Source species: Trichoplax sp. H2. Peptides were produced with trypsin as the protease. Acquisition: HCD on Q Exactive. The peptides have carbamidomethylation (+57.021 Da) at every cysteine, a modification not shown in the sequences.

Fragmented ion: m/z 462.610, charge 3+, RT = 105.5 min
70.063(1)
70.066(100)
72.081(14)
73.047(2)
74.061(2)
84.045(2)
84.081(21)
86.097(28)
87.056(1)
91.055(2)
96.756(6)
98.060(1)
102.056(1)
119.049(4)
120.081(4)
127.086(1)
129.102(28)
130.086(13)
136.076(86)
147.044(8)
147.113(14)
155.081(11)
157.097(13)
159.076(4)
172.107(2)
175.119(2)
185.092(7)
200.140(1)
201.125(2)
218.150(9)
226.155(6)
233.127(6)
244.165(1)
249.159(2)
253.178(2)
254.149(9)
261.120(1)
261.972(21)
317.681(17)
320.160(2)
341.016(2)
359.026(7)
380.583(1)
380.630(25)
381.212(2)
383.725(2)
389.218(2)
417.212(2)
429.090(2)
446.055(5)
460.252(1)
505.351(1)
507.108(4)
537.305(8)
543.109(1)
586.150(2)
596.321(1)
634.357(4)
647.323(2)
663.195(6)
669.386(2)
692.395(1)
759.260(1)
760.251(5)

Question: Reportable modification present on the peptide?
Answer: Negative.

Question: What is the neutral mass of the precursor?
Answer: Applying (m/z − 1.00728) × 3 yields 1384.808 Da.

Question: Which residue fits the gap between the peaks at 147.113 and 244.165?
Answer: The gap comes to 97.052. The residue that fits is proline (P), residue mass 97.053.

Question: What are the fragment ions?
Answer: 70.066 -> P immonium; 74.061 -> y1^2+; 84.045 -> Q-NH3 immonium; 84.081 -> K-NH3 immonium; 86.097 -> L/I immonium; 129.102 -> y1-H2O; 130.086 -> y1-NH3; 147.113 -> y1; 157.097 -> a2; 185.092 -> b2; 226.155 -> y2-H2O; 244.165 -> y2; 254.149 -> b5^2+; 383.725 -> y7^2+; 669.386 -> y6

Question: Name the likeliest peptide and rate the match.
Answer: SPPKPLPPIQSPK [90%]

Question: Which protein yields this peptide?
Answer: Peripheral subunit-binding (PSBD) domain-containing protein (TRIADDRAFT_61347, B3SAR0, Trichoplax adhaerens), residues 101 to 113.

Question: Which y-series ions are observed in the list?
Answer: y1, y2, y6 and y7.